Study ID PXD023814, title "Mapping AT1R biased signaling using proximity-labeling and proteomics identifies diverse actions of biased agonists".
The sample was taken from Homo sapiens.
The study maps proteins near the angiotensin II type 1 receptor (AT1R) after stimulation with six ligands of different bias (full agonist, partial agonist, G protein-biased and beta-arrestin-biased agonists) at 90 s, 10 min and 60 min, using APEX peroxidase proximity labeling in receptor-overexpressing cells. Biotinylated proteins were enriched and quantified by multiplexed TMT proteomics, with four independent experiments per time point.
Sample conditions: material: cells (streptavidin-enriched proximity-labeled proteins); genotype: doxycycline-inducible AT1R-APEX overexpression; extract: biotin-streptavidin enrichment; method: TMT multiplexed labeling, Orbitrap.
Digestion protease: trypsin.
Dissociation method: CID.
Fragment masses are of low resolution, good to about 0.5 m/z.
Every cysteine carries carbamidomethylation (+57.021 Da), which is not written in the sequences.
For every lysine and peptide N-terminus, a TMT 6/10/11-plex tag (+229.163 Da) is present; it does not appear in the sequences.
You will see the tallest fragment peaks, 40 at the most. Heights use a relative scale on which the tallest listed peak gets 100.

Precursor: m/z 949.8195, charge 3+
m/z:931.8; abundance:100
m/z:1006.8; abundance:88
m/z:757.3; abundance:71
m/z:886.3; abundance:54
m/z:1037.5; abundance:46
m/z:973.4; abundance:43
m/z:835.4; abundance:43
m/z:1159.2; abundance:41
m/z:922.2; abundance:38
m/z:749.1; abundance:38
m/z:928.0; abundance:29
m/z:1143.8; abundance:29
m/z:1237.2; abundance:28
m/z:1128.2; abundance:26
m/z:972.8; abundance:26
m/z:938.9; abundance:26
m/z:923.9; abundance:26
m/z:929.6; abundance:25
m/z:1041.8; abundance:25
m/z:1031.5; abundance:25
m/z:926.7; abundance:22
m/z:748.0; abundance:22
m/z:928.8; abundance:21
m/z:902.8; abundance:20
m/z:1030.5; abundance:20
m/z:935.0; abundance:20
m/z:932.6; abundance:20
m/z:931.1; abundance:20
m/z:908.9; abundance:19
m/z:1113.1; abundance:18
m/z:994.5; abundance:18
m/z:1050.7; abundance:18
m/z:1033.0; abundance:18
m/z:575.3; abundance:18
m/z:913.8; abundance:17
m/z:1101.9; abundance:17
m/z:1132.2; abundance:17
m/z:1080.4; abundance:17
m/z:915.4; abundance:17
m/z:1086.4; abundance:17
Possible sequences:
  GCSDVDPGIQGVVTDLAVSDAGEK | 60%
What each peak is: 835.4 [y6]; 757.3 [b13²⁺]; 922.2 [b16²⁺]; 1006.8 [b18²⁺]; 1143.8 [b21²⁺]; 748.0 [b5 or y5]; 1050.7 [y19²⁺ or b19²⁺]